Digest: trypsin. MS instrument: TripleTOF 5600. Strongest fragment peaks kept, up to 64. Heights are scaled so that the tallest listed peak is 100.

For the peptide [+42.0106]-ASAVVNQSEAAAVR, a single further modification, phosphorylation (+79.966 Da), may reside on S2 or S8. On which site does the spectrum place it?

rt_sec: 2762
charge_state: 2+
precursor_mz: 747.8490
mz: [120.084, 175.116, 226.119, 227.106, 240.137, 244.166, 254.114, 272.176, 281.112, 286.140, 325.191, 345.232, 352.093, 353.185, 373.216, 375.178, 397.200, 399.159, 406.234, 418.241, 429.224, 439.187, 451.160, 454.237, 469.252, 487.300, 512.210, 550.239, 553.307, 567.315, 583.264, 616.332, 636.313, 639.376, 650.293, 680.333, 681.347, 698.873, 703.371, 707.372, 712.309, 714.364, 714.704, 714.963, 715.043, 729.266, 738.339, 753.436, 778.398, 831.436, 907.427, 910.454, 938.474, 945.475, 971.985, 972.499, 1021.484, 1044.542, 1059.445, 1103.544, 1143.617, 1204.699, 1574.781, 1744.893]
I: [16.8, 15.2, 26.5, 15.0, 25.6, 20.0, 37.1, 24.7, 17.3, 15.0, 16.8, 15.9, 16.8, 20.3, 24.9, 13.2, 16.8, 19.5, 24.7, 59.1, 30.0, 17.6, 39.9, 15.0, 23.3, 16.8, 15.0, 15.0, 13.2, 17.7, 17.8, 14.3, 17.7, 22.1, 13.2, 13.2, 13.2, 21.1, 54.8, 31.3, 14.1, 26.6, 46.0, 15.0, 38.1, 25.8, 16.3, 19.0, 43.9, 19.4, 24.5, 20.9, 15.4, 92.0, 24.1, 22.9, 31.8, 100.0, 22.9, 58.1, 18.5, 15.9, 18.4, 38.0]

With the modification at S2, the peptide reads [+42.0106]-AS[+79.9663]AVVNQSEAAAVR. The ions y(7) at 703.371, y(9) at 945.475 and y(10) at 1044.542 fit S2 and not S8.

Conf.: 99%
Identified fragments:
175.116  y(1)
254.114  b(3)-H3PO4
352.093  b(3)
353.185  b(4)-H3PO4
451.160  b(4)
487.300  y(5)
616.332  y(6)
698.873  precursor-H3PO4++
703.371  y(7)
831.436  y(8)
945.475  y(9)
1044.542  y(10)
1143.617  y(11)